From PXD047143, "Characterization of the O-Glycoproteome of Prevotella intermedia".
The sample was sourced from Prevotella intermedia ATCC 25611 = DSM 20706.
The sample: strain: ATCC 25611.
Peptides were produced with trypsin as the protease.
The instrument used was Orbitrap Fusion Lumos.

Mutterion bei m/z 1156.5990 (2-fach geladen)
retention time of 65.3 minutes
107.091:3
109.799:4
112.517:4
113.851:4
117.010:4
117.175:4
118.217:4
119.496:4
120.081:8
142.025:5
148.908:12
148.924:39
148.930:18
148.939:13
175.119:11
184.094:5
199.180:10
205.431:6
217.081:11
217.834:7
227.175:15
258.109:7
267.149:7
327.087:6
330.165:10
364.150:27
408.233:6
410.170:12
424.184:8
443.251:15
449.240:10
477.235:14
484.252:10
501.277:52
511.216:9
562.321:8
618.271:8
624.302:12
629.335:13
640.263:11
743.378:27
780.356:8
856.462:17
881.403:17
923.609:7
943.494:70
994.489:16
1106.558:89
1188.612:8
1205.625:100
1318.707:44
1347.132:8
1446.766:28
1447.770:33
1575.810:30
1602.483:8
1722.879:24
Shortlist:
* IITDFFEQIVYSLNQPTGAR (99%)
Intensity explained: 73%
Measured neutral mass: 2311.183 Da
Order not fixed by the main ion series: T3-D4, P16-A19
Annotated peaks: {"y11+": 1205.63, "y10+": 1106.56, "y9+": 943.49, "y5+": 501.28, "y12+": 1318.71, "y13+ isotope": 1447.77, "y14+": 1575.81, "y13+": 1446.77, "y7+": 743.38, "internal TDF": 364.15, "y15+": 1722.88, "y8+": 856.46, "b8+": 994.49, "b4+": 443.25, "b2+": 227.18, "internal ITDF": 477.24, "y6+": 629.34, "internal DFF": 410.17, "y1+": 175.12, "internal TD": 217.08, "a2+": 199.18, "internal ITD": 330.17, "y5-NH3+": 484.25, "internal TDFF": 511.22, "internal FFE": 424.18, "imm F": 120.08, "internal EQ": 258.11}